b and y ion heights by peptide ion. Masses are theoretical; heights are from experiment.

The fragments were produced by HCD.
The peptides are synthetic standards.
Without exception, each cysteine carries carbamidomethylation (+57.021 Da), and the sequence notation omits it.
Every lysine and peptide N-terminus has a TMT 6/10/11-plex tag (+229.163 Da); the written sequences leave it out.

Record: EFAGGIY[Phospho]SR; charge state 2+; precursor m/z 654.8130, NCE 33
[175.119, 69] [y1]  [262.151, 10] [y2]  [359.213, 100] [b1]  [505.181, 11] [y3]  [506.281, 48] [b2]  [577.318, 46] [b3]  [618.265, 5] [y4]  [634.340, 28] [b4]  [675.286, 23] [y5]  [691.361, 39] [b5]
[732.308, 50] [y6]  [803.345, 34] [y7]  [804.445, 45] [b6]  [950.413, 48] [y8]  [1047.475, 15] [b7]  [1134.507, 20] [b8]

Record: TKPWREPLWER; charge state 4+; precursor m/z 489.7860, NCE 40
[175.119, 100] [y1]  [304.162, 15] [y2]  [331.218, 8] [b1]  [344.742, 81] [b2++]  [350.692, 6] [y5++]  [376.574, 26] [b5+++]  [393.268, 6] [b3++]  [419.589, 10] [b6+++]  [451.940, 8] [b7+++]  [486.308, 32] [b4++]
[489.634, 11] [b8+++]  [490.241, 33] [y3]  [493.264, 2] [y7++]  [551.661, 8] [b9+++]  [564.358, 2] [b5++]  [586.304, 7] [y8++]  [594.675, 14] [b10+++]  [603.325, 27] [y4]  [628.879, 2] [b6++]  [634.830, 16] [y9++]
[677.406, 5] [b7++]  [688.476, 4] [b2]  [700.378, 92] [y5]  [733.948, 8] [b8++]  [813.459, 10] [y10++]  [826.987, 2] [b9++]  [829.420, 20] [y6]

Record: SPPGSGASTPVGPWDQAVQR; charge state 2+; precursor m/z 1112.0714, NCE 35
[175.119, 24] [y1]  [303.178, 10] [y2]  [317.202, 90] [b1]  [402.246, 4] [y3]  [414.255, 5] [b2]  [473.283, 10] [y4]  [568.329, 6] [b4]  [601.342, 100] [y5]  [626.825, 4] [y11++]  [712.383, 6] [b6]
[716.369, 8] [y6]  [783.420, 11] [b7]  [870.452, 14] [b8]  [902.448, 2] [y7]  [905.448, 12] [y18++]  [953.974, 89] [y19++]  [971.500, 24] [b9]  [999.501, 17] [y8]  [1056.522, 39] [y9]  [1155.591, 6] [y10]
[1167.621, 15] [b11]  [1224.642, 7] [b12]  [1252.643, 80] [y11]  [1353.691, 11] [y12]  [1440.723, 19] [y13]  [1511.760, 6] [y14]  [1568.782, 10] [y15]  [1622.801, 5] [b15]  [1655.814, 5] [y16]  [1712.835, 13] [y17]
[1750.860, 4] [b16]  [1809.888, 18] [y18]  [1906.941, 24] [y19]

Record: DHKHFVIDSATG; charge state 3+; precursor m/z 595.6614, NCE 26
[177.087, 100] [y2]  [248.124, 6] [y3]  [335.156, 2] [y4]  [345.197, 13] [b1]  [420.261, 12] [b3++]  [450.183, 2] [y5]  [488.790, 31] [b4++]  [562.324, 44] [b5++]  [563.267, 6] [y6]  [611.858, 67] [b6++]
[668.401, 42] [b7++]  [720.893, 4] [y11++]  [725.914, 56] [b8++]  [769.430, 38] [b9++]  [804.949, 98] [b10++]

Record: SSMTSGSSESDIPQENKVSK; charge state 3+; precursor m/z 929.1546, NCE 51
[317.202, 56] [b1]  [404.234, 100] [b2]  [463.308, 43] [y2]  [535.275, 70] [b3]  [562.376, 18] [y3]  [636.322, 61] [b4]  [723.354, 30] [b5]  [780.376, 41] [b6]  [867.408, 24] [b7]  [954.440, 10] [b8]
[1083.483, 10] [b9]  [1285.542, 30] [b11]

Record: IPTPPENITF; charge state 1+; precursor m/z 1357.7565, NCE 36
[267.134, 4] [y2]  [343.254, 87] [b1]  [440.307, 15] [b2]  [494.261, 1] [y4]  [541.355, 35] [b3]  [720.356, 9] [y6]  [817.409, 100] [y7]  [864.503, 3] [b6]  [978.546, 6] [b7]  [1015.509, 2] [y9]
[1091.630, 1] [b8]

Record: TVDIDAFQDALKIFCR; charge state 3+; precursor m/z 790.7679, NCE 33
[175.119, 18] [y1]  [331.218, 18] [b1]  [430.286, 9] [b2]  [482.218, 9] [y3]  [545.313, 36] [b3]  [568.844, 100] [y7++]  [773.424, 55] [b5]  [799.440, 64] [y11++]  [844.461, 18] [b6]  [888.501, 9] [b12++]
[913.495, 18] [y13++]  [1020.543, 9] [y15++]  [1234.615, 9] [b9]

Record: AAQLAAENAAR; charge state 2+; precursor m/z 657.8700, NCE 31
[175.119, 100] [y1]  [246.156, 6] [y2]  [301.207, 94] [b1]  [317.193, 12] [y3]  [372.244, 68] [b2]  [431.236, 97] [y4]  [500.303, 73] [b3]  [560.279, 12] [y5]  [613.387, 70] [b4]  [631.316, 30] [y6]
[684.424, 81] [b5]  [702.353, 69] [y7]  [755.461, 53] [b6]  [815.437, 40] [y8]  [884.504, 59] [b7]  [943.496, 36] [y9]  [1014.533, 60] [y10]  [1069.584, 21] [b9]  [1140.621, 25] [b10]

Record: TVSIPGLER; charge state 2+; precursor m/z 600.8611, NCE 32
[175.119, 72] [y1]  [304.162, 3] [y2]  [331.218, 31] [b1]  [417.246, 1] [y3]  [430.286, 22] [b2]  [474.267, 3] [y4]  [517.318, 58] [b3]  [571.320, 47] [y5]  [630.402, 100] [b4]  [684.404, 9] [y6]
[727.455, 2] [b5]  [771.436, 36] [y7]  [784.477, 37] [b6]  [870.504, 40] [y8]  [897.561, 18] [b7]  [1026.603, 31] [b8]

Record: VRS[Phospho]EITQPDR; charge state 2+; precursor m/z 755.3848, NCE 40
[175.119, 100] [y1]  [290.146, 4] [y2]  [329.239, 9] [b1]  [387.199, 19] [y3]  [485.340, 14] [b2]  [515.257, 5] [y4]  [616.305, 12] [y5]  [729.389, 19] [y6]  [858.432, 13] [y7]  [1220.624, 6] [b8]

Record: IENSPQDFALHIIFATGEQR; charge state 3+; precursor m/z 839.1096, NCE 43
[175.119, 30] [y1]  [303.178, 37] [y2]  [343.254, 23] [b1]  [472.297, 31] [b2]  [489.242, 8] [y4]  [586.340, 49] [b3]  [590.289, 10] [y5]  [661.326, 17] [y6]  [673.372, 100] [b4]  [741.383, 9] [b11++]
[808.395, 39] [y7]  [898.483, 12] [b6]  [921.479, 60] [y8]  [1013.510, 77] [b7]  [1034.563, 35] [y9]  [1160.578, 23] [b8]  [1171.622, 22] [y10]  [1231.616, 33] [b9]  [1284.706, 5] [y11]  [1344.700, 13] [b10]
[1355.743, 5] [y12]